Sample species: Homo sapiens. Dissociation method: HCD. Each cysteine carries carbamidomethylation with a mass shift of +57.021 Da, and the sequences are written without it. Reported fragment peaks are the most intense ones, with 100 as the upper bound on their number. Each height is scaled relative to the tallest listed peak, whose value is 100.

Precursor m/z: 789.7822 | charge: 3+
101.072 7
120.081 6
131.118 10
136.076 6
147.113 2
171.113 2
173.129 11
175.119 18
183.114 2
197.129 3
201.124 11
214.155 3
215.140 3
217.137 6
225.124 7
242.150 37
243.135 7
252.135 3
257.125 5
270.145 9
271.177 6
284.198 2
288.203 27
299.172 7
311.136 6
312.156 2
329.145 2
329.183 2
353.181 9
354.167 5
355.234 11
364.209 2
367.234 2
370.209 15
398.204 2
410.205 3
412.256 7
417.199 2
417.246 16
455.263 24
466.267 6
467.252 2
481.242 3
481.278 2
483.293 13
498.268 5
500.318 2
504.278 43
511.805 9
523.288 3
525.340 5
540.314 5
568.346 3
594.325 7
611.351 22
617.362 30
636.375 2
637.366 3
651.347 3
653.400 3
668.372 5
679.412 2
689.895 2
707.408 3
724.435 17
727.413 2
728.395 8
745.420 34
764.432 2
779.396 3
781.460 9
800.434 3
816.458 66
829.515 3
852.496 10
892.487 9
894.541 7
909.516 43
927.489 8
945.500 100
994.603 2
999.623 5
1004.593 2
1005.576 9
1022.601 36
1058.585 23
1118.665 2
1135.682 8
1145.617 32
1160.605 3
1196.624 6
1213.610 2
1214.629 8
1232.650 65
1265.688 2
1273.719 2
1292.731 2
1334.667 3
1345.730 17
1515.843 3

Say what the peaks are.
m/z 175.119: y1 +R
m/z 288.203: y2 +L
m/z 417.246: y3 +E
m/z 504.278: y4 +S
m/z 617.362: y5 +L
m/z 745.420: y6 +Q
m/z 816.458: y7 +A
m/z 945.500: y8 +E
m/z 1058.585: y9 +I
m/z 1145.617: y10 +S
m/z 1232.650: y11 +S
m/z 1345.730: y12 +I
m/z 1515.843: y14 +GL
m/z 242.150: b2 +LQ
m/z 355.234: b3 +L
m/z 483.293: b4 +Q
m/z 611.351: b5 +Q
m/z 724.435: b6 +I
m/z 852.496: b7 +Q
m/z 909.516: b8 +G
m/z 1022.601: b9 +L
m/z 1135.682: b10 +I
m/z 271.177: y2-NH3
m/z 727.413: y6-H2O
m/z 728.395: y6-NH3
m/z 364.209: y6-H2O^2
m/z 927.489: y8-H2O
m/z 1214.629: y11-H2O
m/z 225.124: b2-NH3
m/z 466.267: b4-NH3
m/z 594.325: b5-NH3
m/z 707.408: b6-NH3
m/z 892.487: b8-NH3
m/z 1004.593: b9-H2O
m/z 1005.576: b9-NH3
m/z 1118.665: b10-NH3
m/z 1292.731: b12-NH3
m/z 214.155: a2
m/z 994.603: a9
m/z 171.113: internal GL
m/z 173.129: internal IS-CO
m/z 183.114: internal IS-H2O
m/z 201.124: internal IS
m/z 215.140: internal IE-CO
m/z 243.135: internal IE
m/z 257.125: internal QQ
m/z 284.198: internal GLI
m/z 299.172: internal IQG
m/z 311.136: internal EAQ-H2O
m/z 329.145: internal EAQ
m/z 329.183: internal QLS
m/z 370.209: internal QLQ
m/z 412.256: internal IQGL
m/z 417.199: internal SSIE
m/z 498.268: internal QLQQ
m/z 101.072: Imm-Q

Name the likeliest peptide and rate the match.
LQLQQIQGLISSIEAQLSELR
Estimated confidence: confident, 99%

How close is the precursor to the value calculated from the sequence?
That is an error of +3.3 ppm, since the calculated m/z is 789.7796.